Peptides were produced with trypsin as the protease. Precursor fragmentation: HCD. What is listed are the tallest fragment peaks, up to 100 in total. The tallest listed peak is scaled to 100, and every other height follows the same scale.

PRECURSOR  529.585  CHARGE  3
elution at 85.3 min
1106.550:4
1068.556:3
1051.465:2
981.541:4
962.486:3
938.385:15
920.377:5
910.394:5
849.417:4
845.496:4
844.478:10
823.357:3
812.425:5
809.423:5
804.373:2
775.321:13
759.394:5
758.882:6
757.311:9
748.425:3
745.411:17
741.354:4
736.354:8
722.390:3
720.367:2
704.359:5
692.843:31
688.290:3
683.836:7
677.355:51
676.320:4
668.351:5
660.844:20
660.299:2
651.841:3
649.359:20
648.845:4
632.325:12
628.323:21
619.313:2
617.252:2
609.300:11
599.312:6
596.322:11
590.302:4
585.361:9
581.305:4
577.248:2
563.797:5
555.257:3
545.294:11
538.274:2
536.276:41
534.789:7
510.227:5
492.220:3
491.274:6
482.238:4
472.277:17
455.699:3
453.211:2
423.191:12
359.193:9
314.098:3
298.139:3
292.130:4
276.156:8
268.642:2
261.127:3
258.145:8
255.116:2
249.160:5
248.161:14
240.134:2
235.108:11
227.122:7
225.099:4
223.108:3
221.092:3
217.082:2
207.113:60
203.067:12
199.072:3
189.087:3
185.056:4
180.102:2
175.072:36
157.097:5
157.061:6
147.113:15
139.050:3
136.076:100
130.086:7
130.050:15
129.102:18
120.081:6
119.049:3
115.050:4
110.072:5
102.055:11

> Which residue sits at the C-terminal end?
Lysine, written K.

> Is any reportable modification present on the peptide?
Yes, oxidation on M11.

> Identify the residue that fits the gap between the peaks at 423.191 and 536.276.
The spacing of 113.085 matches leucine or isoleucine (L/I), whose residue mass is 113.084.

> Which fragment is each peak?
147.113  y1
276.156  y2
423.191  y3
536.276  y4
268.642  y4^2
649.359  y5
812.425  y6
563.797  y9^2
628.323  y10^2
692.843  y11^2
736.354  y12^2
203.067  b2
617.252  b5
688.290  b6
775.321  b7
938.385  b8
1051.465  b9
129.102  y1-18
130.086  y1-17
258.145  y2-18
359.193  y3-64
472.277  y4-64
585.361  y5-64
748.425  y6-64
596.322  y10-64^2
619.313  y10-18^2
660.844  y11-64^2
683.836  y11-18^2
704.359  y12-64^2
185.056  b2-18
314.098  b3-18
757.311  b7-18
920.377  b8-18
175.072  a2
660.299  a6
910.394  a8
189.087  SE-28 internal
199.072  SE-18 internal
217.082  SE internal
261.127  LM[+15.9949] internal
102.055  immonium E
136.076  immonium Y

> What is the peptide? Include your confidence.
DSEERASYILM[+15.9949]EK
Probability: 0.99
Also possible: none close

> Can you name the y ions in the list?
y1, y2, y3, y4, y5, y6, y9, y10, y11 and y12.

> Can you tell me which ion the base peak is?
Assignment for m/z 136.076: immonium Y, i.e. the immonium ion of tyrosine.

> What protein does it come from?
Glutathione synthetase (GSS, P48637), residues 388 to 400.